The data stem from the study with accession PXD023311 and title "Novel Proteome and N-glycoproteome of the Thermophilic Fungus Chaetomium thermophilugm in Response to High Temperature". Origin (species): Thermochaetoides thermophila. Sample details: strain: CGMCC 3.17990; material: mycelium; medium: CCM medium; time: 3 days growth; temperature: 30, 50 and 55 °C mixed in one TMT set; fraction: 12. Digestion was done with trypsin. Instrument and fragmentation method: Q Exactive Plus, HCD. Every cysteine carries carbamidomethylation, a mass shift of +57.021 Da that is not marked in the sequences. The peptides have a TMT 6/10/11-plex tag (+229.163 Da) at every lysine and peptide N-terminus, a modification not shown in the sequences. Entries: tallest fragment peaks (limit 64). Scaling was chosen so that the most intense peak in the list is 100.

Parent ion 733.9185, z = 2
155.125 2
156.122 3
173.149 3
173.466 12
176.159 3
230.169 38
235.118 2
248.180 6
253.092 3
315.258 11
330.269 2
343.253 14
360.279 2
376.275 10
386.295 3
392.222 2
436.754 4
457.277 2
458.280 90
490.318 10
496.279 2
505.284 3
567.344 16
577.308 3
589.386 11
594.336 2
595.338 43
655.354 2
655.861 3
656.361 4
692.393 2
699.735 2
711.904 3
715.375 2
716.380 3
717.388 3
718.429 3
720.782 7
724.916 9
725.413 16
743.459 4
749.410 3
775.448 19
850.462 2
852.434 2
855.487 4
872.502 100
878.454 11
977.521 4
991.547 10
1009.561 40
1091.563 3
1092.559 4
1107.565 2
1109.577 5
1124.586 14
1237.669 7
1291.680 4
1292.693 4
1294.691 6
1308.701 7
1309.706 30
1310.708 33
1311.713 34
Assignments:
376.275	y1 +K
490.318	y2 +N
589.386	y3 +V
718.429	y4 +E
775.448	y5 +G
872.502	y6 +P
436.754	y6²⁺
1009.561	y7 +H
505.284	y7²⁺
1124.586	y8 +D
343.253	b1 +I
458.280	b2 +D
595.338	b3 +H
692.393	b4 +P
749.410	b5 +G
878.454	b6 +E
977.521	b7 +V
1091.563	b8 +N
991.547	y7-H2O
496.279	y7-H2O²⁺
1107.565	y8-NH3
315.258	a1
567.344	a3
850.462	a6
724.916	p-H2O²⁺
725.413	p-NH3²⁺
235.118	int. HP
253.092	int. DH
230.169	whole tag
1092.559	b8+i
Potential peptides:
#1 IDHPGEVNK, 99%
Mods: only the fixed ones; Precursor error: -4.8 ppm; Intensity explained: 70%; Backbone bonds with an ion: 8 of 8; Protein: Histone-binding protein RBBP4-like N-terminal domain-containing protein (CTHT_0028490, G0S7Q9); Protein positions: 138-146; Residues the ladder does not order: none